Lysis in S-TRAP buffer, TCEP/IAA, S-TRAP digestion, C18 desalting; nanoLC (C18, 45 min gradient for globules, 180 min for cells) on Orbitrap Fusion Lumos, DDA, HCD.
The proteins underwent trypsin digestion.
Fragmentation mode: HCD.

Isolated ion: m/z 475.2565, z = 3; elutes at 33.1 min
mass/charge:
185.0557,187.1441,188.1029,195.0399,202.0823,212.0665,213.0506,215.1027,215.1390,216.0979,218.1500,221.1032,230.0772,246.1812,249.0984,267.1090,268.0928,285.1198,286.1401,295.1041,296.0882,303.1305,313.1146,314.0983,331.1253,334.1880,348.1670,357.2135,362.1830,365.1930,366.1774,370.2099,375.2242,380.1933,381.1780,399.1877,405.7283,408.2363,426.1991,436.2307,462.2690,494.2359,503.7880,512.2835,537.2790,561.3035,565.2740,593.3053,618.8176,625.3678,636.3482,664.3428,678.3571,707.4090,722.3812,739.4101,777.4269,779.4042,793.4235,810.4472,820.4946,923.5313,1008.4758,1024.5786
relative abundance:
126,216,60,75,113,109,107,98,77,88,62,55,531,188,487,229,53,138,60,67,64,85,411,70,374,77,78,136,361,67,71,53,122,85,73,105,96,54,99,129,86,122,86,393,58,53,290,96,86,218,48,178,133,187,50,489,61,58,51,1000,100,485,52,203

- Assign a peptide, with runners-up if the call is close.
  - AVDNTLANLHEVK: firm, 99%

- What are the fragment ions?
  m/z 246.1812: y2
m/z 286.1401: b3
m/z 313.1146: internal DNT-H2O
m/z 331.1253: internal DNT
m/z 348.1670: internal HEV-H2O
m/z 357.2135: y3-H2O
m/z 362.1830: internal LHE-H2O
m/z 365.1930: internal NLH
m/z 366.1774: internal HEV
m/z 370.2099: y6++
m/z 375.2242: y3
m/z 380.1933: internal LHE
m/z 405.7283: y7++
m/z 436.2307: internal ANLH
m/z 462.2690: y8++
m/z 494.2359: internal NLHE
m/z 503.7880: y9-H2O++
m/z 512.2835: y4
m/z 561.3035: y10-NH3++
m/z 618.8176: y11-NH3++
m/z 625.3678: y5
m/z 722.3812: y6-NH3
m/z 739.4101: y6
m/z 793.4235: y7-NH3
m/z 810.4472: y7
m/z 923.5313: y8
m/z 1024.5786: y9

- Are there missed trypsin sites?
  No site was missed.

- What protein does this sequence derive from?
  Pyruvate flavodoxin/ferrodoxin oxidoreductase (nifJ, Q8KC02), residues 609 to 621.